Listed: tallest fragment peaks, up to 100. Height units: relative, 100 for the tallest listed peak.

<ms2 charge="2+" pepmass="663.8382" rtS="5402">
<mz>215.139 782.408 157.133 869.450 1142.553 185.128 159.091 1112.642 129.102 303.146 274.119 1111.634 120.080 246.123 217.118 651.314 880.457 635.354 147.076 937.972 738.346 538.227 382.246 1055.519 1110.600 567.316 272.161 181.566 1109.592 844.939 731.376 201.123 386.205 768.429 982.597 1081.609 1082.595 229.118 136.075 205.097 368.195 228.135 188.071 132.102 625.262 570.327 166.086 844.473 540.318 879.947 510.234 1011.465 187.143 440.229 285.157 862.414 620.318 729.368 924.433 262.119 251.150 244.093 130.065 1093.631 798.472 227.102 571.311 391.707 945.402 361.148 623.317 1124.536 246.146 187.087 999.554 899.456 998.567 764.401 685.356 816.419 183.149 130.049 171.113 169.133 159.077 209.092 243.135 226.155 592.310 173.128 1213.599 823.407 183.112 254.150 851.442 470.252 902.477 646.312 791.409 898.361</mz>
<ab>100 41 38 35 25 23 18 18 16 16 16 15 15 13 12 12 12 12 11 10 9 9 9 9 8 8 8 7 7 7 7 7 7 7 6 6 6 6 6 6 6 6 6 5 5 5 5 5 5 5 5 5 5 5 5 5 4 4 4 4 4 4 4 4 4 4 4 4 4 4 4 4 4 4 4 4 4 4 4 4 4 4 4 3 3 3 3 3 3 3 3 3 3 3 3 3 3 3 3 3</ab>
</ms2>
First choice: AISWSPDSTHLL (confident)
Modified residues: none
Precursor error: +0.2 ppm
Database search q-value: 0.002
From protein: WD repeat-containing protein 1 (WDR1, O75083)
Location: 239-250
Species: Homo sapiens
Explained peaks:
782.408	y7
157.133	a2
1142.553	y10
185.128	b2
159.091	imm W
651.314	PDSTHL internal
538.227	PDSTH internal
382.246	y3
1055.519	y9
272.161	b3
132.102	y1
570.327	y5
440.229	b4-H2O
391.707	y7++
1124.536	y10-H2O
764.401	y7-H2O
685.356	y6
254.150	b3-H2O

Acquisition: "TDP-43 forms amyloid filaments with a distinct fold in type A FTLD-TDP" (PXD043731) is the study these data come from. Species of origin: Homo sapiens. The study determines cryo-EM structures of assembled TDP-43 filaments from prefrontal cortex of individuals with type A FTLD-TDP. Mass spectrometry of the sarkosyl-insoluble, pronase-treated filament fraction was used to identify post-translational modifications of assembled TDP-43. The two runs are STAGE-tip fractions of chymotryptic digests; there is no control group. Proteins were subjected to digestion with chymotrypsin. How were the spectra acquired? On Orbitrap Eclipse, using HCD.